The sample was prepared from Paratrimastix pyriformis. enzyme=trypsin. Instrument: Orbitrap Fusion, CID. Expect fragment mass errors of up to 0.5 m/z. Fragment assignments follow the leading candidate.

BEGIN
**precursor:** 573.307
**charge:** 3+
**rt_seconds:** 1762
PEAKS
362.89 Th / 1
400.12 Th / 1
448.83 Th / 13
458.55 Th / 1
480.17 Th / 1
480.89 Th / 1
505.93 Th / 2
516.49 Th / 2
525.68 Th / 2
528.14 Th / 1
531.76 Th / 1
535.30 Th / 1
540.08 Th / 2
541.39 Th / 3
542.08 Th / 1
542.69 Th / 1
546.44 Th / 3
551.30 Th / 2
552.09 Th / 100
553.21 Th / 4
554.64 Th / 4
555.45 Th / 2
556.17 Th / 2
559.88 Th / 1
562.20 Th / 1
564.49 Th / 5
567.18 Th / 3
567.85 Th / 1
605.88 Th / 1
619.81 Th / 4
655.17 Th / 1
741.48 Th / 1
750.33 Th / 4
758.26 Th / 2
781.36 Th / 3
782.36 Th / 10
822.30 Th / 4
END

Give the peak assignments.
822.30 [y7], 781.36 [b3 +(+229.16)-K(+229.16)HG], 448.83 [b4(2+) +D], 619.81 [b7(2+) +NVE], 546.44 [b6-H2O(2+)]

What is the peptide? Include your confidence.
(+229.16)-K(+229.16)HGDNVEAM(+15.99)SR 0.99